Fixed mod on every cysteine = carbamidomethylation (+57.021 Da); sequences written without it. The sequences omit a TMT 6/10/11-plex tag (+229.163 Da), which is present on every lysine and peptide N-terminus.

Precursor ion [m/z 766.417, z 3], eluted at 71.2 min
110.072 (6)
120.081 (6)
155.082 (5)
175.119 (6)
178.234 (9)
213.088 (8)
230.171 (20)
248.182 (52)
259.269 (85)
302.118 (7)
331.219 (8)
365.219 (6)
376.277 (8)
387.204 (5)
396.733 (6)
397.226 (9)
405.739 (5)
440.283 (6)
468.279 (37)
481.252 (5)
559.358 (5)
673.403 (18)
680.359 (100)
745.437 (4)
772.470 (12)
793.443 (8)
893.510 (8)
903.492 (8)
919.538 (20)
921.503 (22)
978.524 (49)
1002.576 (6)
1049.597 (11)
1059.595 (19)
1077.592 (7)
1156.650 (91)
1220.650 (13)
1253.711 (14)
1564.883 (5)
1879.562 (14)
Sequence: THPDLQGVPGM[Oxidation]FVNTVALR (near certain)
Theoretical neutral mass: 2296.2201 Da | Backbone bonds with an ion: 12 of 18 | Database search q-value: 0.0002 | Precursor neutral mass: 2296.229 Da | Order not fixed by the main ion series: P3-D4, P9-M11, T15-L18
What each peak is: H immonium at 110.072, F immonium at 120.081, int(PG) at 155.082, y1 at 175.119, int(PD) at 213.088, tag ion at 230.171, int(PGM[Oxidation]) at 302.118, b1 at 331.219, b5²⁺ at 397.226, a2 at 440.283, b2 at 468.279, b7-NH3²⁺ at 481.252, y5 at 559.358, y6 at 673.403, b4 at 680.359, y7 at 772.470, b5 at 793.443, a6 at 893.510, b6-H2O at 903.492, y8 at 919.538, b6 at 921.503, b7 at 978.524, y9-CH4SO at 1002.576, a8 at 1049.597, y10-CH4SO at 1059.595, b8 at 1077.592, y11-CH4SO at 1156.650, y11 at 1220.650

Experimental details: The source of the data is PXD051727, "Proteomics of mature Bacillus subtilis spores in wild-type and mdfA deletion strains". Material from Bacillus subtilis PY79 was analysed. Conditions of this sample: strain: PY79; material: mature spores; extract: high pH reversed-phase peptide fraction; fraction: 7. Peptides were produced with trypsin as the protease. The instrument was Orbitrap Fusion.